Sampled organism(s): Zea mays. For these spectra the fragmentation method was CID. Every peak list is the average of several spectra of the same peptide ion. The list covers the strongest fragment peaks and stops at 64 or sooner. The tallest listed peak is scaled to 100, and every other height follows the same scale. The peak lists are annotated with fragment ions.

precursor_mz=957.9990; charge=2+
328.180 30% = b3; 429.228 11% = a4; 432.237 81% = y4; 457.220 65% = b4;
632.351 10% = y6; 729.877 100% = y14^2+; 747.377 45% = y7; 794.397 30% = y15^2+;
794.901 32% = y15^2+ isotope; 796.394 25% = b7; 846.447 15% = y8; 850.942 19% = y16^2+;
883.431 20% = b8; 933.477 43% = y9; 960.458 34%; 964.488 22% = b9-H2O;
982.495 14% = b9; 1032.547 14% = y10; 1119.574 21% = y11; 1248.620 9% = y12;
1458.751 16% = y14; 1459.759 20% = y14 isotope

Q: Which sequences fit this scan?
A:
* DVIEPLESVSVN[Deamidated]SIPTSK - firm, 99%

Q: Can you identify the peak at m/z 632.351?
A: For m/z 632.351, the assignment is y6: the last 6 residues (SIPTSK), charge 1+.

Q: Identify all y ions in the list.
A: y4, y6, y7, y8, y9, y10, y11, y12, y14, y15 and y16.

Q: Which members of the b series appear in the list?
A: b3, b4, b7, b8 and b9.